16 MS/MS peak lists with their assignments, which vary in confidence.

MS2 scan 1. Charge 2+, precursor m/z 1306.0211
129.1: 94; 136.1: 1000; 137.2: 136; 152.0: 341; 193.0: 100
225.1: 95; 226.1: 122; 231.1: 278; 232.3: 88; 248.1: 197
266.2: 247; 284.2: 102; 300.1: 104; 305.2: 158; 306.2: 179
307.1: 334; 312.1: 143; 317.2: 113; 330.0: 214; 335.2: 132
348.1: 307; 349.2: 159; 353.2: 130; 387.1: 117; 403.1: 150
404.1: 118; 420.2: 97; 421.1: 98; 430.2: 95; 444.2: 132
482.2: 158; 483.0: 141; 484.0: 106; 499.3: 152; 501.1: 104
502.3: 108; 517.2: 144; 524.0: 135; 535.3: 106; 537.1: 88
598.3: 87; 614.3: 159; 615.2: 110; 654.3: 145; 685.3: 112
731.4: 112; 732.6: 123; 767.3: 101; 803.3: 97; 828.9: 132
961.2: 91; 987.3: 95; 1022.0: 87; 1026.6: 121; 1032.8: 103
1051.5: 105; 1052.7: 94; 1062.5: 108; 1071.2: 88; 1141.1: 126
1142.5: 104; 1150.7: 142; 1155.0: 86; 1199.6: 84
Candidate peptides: unknown

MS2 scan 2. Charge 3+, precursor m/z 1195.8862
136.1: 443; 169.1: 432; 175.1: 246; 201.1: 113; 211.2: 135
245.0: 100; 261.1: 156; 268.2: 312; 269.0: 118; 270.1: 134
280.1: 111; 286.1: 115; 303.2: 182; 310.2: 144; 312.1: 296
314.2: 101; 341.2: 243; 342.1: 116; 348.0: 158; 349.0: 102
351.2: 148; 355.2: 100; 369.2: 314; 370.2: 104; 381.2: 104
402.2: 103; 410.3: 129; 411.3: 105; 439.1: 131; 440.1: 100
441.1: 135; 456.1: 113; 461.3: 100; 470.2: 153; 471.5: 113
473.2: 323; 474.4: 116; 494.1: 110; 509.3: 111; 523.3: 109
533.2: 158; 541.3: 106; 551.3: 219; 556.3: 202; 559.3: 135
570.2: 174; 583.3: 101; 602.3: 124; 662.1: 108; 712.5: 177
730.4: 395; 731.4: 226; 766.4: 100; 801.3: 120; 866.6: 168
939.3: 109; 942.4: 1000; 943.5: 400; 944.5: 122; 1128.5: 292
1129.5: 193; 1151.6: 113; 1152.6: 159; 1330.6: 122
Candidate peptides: unknown

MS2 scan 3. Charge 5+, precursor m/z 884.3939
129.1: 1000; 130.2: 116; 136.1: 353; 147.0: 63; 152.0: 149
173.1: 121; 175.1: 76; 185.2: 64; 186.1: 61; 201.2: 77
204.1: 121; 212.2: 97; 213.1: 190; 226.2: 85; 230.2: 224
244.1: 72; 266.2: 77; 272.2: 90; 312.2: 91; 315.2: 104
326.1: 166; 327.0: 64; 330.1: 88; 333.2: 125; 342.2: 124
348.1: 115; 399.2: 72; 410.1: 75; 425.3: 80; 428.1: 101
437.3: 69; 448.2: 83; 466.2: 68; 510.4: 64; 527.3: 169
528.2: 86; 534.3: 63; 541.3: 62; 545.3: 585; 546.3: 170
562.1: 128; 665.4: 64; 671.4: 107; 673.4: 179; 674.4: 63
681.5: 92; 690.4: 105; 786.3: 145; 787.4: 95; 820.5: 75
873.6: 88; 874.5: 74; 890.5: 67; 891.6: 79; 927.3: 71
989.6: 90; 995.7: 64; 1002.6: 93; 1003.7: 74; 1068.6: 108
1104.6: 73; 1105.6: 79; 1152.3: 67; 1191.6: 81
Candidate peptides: no confident match

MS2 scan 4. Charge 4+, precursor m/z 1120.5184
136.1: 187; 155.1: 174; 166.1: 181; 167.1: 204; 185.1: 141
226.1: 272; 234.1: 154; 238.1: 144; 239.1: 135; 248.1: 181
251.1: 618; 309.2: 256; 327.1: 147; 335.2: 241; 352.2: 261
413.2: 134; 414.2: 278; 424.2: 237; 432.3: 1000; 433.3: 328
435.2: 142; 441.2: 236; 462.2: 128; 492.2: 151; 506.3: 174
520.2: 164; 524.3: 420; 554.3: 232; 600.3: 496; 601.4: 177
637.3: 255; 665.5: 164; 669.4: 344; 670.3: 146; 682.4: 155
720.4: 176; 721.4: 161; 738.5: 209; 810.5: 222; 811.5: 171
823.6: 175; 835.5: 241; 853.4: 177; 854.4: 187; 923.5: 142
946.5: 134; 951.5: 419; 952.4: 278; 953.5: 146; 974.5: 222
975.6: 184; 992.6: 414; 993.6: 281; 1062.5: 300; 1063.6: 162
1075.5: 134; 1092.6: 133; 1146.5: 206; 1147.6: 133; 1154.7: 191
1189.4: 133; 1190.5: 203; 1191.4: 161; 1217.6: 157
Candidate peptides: no confident match

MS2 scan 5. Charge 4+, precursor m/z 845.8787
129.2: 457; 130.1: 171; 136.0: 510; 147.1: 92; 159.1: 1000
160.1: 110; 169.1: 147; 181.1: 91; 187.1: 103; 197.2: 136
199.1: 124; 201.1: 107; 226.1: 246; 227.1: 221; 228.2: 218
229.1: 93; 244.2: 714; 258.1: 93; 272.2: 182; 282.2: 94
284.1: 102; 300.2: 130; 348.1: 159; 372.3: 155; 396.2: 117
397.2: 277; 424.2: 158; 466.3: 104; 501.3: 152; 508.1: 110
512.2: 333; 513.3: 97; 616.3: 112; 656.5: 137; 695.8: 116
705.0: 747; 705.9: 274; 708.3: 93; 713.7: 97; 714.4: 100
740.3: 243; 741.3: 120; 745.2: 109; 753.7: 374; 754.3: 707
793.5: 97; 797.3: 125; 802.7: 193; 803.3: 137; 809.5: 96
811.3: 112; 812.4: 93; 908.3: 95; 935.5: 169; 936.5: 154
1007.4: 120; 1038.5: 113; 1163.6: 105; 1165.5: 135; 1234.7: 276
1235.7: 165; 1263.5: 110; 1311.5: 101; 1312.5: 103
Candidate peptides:
#1 KVPVPEGLDLDAWINEPPS[Phospho]DSES[Phospho]EDEKPK, toss-up
#2 KVPVPEGLDLDAWINEPPS[Phospho]DS[Phospho]ESEDEKPK, long shot
#3 KVPVPEGLDLDAWINEPPSDS[Phospho]ES[Phospho]EDEKPK, long shot
Fragment annotation for the leading candidate: 159.1 (imm(W)), 244.2 (y(2)), 754.3 (y(12)(2+) or y(13)-H3PO4(2+)), 129.2 (y(1)-H2O), 1234.7 (b(12)), 226.1 (y(2)-H2O), 935.5 (b(9)), 1235.7 (b(12) M+1), 424.2 (b(4)), 372.3 (y(3)), 501.3 (y(4)), 616.3 (y(5)), 1163.6 (b(11)), 1312.5 (y(11)-H3PO4), 147.1 (y(1))

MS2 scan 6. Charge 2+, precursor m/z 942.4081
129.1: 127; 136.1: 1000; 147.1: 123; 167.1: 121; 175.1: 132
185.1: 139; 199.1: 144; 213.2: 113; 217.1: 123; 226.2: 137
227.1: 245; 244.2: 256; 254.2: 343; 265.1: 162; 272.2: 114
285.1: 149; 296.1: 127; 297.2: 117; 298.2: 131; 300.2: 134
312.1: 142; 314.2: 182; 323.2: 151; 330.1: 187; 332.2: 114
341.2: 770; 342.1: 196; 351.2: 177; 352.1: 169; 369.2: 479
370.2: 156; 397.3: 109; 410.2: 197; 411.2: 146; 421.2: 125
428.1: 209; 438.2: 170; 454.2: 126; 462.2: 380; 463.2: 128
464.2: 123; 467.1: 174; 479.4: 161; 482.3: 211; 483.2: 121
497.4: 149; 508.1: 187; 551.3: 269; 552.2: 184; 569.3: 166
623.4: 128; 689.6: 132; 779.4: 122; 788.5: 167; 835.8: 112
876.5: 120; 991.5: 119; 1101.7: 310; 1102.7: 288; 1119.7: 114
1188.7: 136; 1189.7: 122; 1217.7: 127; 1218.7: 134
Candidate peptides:
#1 S[Phospho]PSDLSPESPVLSS[Phospho]PPK, long shot
#2 S[Phospho]PSDLSPESPVLS[Phospho]SPPK, long shot
#3 SPSDLS[Phospho]PESPVLS[Phospho]SPPK, long shot
#4 SPSDLS[Phospho]PESPVLSS[Phospho]PPK, long shot
Fragment annotation for the leading candidate: 341.2 (y(3)), 369.2 (b(4)-H3PO4), 254.2 (b(3)-H3PO4), 244.2 (y(2)), 482.3 (b(5)-H3PO4), 410.2 (y(4)-H3PO4), 467.1 (b(4)), 352.1 (b(3)), 569.3 (b(6)-H3PO4), 265.1 (b(2)), 370.2 (b(4)-H3PO4 M+1), 323.2 (y(3)-H2O), 497.4 (y(5)-H3PO4), 226.2 (y(2)-H2O), 1217.7 (y(11)), 129.1 (y(1)-H2O), 147.1 (y(1)), 167.1 (b(2)-H3PO4), 991.5 (y(9)), 1119.7 (y(11)-H3PO4)

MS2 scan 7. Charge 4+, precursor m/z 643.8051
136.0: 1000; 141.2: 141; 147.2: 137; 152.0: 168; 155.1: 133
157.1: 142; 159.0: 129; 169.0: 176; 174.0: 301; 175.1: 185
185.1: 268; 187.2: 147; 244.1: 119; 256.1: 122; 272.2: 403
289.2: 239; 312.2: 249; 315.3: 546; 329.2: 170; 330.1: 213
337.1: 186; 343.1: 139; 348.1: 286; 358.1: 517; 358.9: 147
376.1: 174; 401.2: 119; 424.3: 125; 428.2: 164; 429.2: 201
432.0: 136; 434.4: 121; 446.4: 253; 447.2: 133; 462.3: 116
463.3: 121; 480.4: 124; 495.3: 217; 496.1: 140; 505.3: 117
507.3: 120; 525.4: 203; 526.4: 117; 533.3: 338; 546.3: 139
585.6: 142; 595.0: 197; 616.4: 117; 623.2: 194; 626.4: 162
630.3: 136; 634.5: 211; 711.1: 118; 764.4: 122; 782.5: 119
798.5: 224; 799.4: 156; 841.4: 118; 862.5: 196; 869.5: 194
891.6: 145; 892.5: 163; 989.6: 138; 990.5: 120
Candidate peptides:
#1 APPGPLPPAASPGPPAAS[Phospho]PPAAPSS[Phospho]PR, toss-up
#2 APPGPLPPAASPGPPAAS[Phospho]PPAAPS[Phospho]SPR, long shot
#3 APPGPLPPAAS[Phospho]PGPPAASPPAAPSS[Phospho]PR, long shot
Fragment annotation for the leading candidate: 272.2 (y(2)), 533.3 (b(6)), 312.2 (y(5)(2+)), 798.5 (b(9)), 525.4 (y(5)-H3PO4), 862.5 (y(8)), 869.5 (b(10)), 623.2 (y(5)), 175.1 (y(1)), 169.0 (b(2)), 428.2 (y(4)-H3PO4), 157.1 (y(1)-H2O), 630.3 (b(7)), 480.4 (y(9)(2+)), 764.4 (y(8)-H3PO4), 505.3 (a(6))

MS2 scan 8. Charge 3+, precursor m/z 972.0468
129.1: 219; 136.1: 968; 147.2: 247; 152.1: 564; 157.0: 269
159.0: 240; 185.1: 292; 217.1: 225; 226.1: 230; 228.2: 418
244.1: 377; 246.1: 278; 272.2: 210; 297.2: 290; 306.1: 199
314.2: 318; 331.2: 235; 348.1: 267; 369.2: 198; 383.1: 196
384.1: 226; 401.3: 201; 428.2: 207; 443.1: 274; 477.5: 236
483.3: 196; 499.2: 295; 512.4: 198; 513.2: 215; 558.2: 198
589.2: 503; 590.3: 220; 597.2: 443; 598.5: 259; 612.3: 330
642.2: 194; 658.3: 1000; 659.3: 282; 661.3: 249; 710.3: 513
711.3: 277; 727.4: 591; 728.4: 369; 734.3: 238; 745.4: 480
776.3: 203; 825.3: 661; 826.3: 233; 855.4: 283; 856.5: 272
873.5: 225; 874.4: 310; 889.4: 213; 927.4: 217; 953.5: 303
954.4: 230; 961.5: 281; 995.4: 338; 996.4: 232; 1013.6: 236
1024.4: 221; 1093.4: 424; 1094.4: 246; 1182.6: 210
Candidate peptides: no peptide assigned

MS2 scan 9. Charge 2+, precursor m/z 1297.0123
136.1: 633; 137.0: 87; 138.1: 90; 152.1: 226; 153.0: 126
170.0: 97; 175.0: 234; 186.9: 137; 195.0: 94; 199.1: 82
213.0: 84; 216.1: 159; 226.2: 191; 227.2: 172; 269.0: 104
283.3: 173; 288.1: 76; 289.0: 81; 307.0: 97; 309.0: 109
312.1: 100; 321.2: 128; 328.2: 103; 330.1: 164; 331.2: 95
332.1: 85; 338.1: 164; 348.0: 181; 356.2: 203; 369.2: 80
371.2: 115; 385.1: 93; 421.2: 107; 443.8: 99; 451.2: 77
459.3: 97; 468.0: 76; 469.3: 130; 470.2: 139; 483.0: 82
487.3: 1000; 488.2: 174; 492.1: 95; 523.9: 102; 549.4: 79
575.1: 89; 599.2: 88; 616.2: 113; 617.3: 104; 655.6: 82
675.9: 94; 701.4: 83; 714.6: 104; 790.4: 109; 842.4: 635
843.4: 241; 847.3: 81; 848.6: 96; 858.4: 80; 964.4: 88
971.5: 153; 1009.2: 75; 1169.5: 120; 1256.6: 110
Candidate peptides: no peptide assigned

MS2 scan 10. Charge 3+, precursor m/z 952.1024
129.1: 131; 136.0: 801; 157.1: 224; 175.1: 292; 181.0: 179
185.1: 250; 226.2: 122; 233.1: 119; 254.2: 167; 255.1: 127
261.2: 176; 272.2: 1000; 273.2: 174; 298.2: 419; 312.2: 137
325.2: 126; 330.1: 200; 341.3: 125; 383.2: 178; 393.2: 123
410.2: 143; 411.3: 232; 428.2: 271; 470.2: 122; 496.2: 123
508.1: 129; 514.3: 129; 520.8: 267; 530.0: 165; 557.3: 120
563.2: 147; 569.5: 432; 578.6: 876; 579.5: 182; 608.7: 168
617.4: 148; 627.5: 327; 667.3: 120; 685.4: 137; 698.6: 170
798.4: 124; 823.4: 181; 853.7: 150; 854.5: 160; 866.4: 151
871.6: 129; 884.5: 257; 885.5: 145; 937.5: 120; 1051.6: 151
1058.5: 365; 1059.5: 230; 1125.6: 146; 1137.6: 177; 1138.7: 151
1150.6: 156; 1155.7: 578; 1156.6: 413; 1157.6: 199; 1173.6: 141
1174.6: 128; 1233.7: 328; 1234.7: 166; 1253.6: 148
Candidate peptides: not identified

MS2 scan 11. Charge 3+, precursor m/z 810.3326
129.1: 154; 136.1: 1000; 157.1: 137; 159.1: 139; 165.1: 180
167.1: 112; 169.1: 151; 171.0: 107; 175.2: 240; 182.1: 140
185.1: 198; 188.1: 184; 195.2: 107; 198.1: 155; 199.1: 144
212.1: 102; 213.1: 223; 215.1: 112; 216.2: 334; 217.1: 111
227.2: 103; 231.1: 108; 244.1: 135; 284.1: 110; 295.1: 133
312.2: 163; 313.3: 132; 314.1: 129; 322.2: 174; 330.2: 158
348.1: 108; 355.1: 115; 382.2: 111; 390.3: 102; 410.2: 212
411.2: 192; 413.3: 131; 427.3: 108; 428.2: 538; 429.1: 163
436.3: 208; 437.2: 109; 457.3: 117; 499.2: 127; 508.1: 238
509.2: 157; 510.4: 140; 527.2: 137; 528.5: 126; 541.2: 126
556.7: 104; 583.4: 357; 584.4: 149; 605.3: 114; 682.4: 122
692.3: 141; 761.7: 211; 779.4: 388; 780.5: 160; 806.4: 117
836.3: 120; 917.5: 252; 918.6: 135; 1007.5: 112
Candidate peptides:
#1 NTET[Phospho]VPSQNNSGSSS[Phospho]PVFNFR, long shot
#2 NTETVPS[Phospho]QNNSGSSS[Phospho]PVFNFR, long shot
#3 NTETVPSQNNSGSS[Phospho]S[Phospho]PVFNFR, long shot
#4 NTET[Phospho]VPSQNNSGSS[Phospho]SPVFNFR, long shot
Fragment annotation for the leading candidate: 428.2 (b(4)-H3PO4), 779.4 (y(6)), 583.4 (y(4)), 216.2 (b(2)), 175.2 (y(1)), 436.3 (y(3)), 322.2 (y(2)), 429.1 (b(4)-H3PO4 M+1), 780.5 (y(6) M+1), 584.4 (y(4) M+1), 682.4 (y(5)), 390.3 (y(6)(2+))

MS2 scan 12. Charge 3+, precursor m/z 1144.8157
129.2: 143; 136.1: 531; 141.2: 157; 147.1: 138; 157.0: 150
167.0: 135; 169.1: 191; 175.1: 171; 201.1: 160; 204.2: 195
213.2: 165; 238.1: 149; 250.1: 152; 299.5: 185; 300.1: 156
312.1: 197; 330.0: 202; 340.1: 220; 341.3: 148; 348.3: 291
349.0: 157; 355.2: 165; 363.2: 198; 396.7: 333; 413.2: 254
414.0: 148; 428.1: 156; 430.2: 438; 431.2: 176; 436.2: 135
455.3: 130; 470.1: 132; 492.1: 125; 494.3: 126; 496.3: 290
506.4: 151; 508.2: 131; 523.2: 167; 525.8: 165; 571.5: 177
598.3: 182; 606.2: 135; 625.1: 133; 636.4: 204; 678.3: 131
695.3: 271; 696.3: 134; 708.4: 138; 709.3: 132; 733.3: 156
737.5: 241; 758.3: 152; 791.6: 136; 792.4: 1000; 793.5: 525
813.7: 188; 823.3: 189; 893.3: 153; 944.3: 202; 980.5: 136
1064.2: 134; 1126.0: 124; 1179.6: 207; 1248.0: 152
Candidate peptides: unidentified

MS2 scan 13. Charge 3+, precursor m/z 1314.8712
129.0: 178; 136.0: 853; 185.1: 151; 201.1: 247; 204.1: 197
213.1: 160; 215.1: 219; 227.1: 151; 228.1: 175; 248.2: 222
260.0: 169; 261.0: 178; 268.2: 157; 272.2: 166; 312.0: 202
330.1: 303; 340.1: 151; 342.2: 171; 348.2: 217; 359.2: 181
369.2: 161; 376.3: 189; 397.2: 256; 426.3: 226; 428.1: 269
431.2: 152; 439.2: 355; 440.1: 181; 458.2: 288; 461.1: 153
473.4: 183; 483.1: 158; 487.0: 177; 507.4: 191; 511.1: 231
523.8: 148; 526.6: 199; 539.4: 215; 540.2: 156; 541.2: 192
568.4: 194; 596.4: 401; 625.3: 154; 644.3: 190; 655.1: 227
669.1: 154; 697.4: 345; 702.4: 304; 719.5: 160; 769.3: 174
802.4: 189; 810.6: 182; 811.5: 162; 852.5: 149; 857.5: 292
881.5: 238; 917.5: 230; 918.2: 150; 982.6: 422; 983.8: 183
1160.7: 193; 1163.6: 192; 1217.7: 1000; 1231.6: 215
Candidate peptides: none found

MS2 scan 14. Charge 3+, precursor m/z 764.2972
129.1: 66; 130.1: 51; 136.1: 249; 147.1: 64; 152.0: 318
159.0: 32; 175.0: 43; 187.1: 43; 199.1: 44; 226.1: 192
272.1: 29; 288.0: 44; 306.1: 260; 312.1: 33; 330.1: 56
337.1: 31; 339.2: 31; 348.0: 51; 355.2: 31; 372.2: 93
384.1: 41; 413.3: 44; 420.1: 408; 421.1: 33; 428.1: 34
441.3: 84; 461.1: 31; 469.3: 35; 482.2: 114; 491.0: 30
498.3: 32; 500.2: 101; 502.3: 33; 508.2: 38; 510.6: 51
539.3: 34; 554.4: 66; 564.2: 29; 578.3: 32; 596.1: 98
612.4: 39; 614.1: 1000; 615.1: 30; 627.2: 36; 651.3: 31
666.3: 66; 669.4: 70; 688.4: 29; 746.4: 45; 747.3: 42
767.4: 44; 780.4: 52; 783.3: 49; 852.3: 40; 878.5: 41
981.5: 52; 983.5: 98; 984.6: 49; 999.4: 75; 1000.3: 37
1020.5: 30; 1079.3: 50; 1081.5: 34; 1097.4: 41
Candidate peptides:
#1 SESHGES[Phospho]SSELGEQDLS[Phospho]PQK, toss-up
#2 SESHGESS[Phospho]SELGEQDLS[Phospho]PQK, long shot
#3 SESHGESSS[Phospho]ELGEQDLS[Phospho]PQK, long shot
#4 S[Phospho]ESHGESSSELGEQDLS[Phospho]PQK, long shot
Fragment annotation for the leading candidate: 500.2 (b(10)-H3PO4(2+)), 983.5 (y(9)-H3PO4), 372.2 (y(3)), 999.4 (b(10)-H3PO4), 669.4 (y(6)-H3PO4), 554.4 (y(5)-H3PO4), 147.1 (y(1)), 783.3 (b(8)-H3PO4), 984.6 (y(9)-H3PO4 M+1), 199.1 (b(2)-H2O), 767.4 (y(6)), 1097.4 (b(10)), 1000.3 (b(10)-H3PO4 M+1), 627.2 (b(6)), 1081.5 (y(9)), 539.3 (y(4)), 498.3 (b(5)), 355.2 (y(3)-NH3)

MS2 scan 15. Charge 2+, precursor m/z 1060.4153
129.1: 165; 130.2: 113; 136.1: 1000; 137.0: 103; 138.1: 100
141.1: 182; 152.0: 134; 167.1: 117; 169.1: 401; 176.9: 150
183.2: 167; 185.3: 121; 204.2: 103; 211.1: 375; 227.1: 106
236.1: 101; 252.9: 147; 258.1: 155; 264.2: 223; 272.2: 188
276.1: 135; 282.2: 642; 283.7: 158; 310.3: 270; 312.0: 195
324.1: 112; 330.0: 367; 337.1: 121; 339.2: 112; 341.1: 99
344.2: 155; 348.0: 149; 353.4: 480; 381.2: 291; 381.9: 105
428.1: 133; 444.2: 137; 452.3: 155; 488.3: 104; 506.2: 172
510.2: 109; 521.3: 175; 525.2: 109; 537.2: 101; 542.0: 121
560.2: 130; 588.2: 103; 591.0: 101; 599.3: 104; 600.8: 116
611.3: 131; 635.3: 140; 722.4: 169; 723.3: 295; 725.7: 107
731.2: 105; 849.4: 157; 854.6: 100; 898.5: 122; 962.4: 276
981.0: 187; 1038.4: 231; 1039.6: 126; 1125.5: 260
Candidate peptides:
#1 APLVAS[Phospho]DSSSSGGSDSEDDEK, toss-up
#2 APLVASDS[Phospho]SSSGGSDSEDDEK, long shot
#3 APLVASDSSS[Phospho]SGGSDSEDDEK, long shot
#4 APLVASDSS[Phospho]SSGGSDSEDDEK, long shot
Fragment annotation for the leading candidate: 282.2 (b(3)), 169.1 (b(2)), 723.3 (b(8)-H3PO4), 381.2 (b(4)), 1125.5 (y(11)), 1038.4 (y(10)), 264.2 (b(3)-H2O), 141.1 (a(2)), 521.3 (b(6)-H3PO4), 506.2 (y(4)), 722.4 (y(6)), 129.1 (y(1)-H2O), 452.3 (b(5)), 258.1 (y(2)-H2O), 635.3 (y(5)), 276.1 (y(2))

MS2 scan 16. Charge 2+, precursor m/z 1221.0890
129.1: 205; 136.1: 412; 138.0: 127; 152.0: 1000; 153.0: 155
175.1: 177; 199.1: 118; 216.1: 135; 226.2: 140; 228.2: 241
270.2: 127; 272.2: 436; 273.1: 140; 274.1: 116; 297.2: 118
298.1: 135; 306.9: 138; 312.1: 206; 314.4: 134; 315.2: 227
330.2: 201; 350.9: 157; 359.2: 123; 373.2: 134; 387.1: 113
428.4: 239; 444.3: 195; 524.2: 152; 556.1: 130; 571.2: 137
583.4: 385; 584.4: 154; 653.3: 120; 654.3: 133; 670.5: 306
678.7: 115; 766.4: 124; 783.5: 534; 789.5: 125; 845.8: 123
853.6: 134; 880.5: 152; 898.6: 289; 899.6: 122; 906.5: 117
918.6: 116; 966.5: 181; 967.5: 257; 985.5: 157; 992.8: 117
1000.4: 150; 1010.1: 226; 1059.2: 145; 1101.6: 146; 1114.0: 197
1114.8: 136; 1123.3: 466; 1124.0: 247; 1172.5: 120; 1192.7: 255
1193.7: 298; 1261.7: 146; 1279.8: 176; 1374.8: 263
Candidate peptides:
#1 VQS[Phospho]LEGEKLS[Phospho]PKSDISPLTPR, toss-up
#2 VQSLEGEKLS[Phospho]PKS[Phospho]DISPLTPR, long shot
Fragment annotation for the leading candidate: 783.5 (y(7)), 272.2 (y(2)), 583.4 (y(5)), 670.5 (y(6)), 1193.7 (y(11)-NH3), 898.6 (y(8)), 967.5 (y(17)(2+) or y(9)-H2O), 1192.7 (y(11)-H2O), 228.2 (b(2)), 966.5 (b(9)-H3PO4), 175.1 (y(1)), 1279.8 (y(12)-H3PO4), 985.5 (y(9)), 584.4 (y(5) M+1), 880.5 (y(8)-H2O), 853.6 (b(8)-H3PO4), 373.2 (y(3)), 899.6 (y(8) M+1), 297.2 (b(3)-H3PO4), 918.6 (y(17)-H3PO4(2+))

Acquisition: The origin of the sample is Mus musculus. Instrument for these spectra: Orbitrap Fusion Lumos. Fragment tolerance: 0.5 m/z.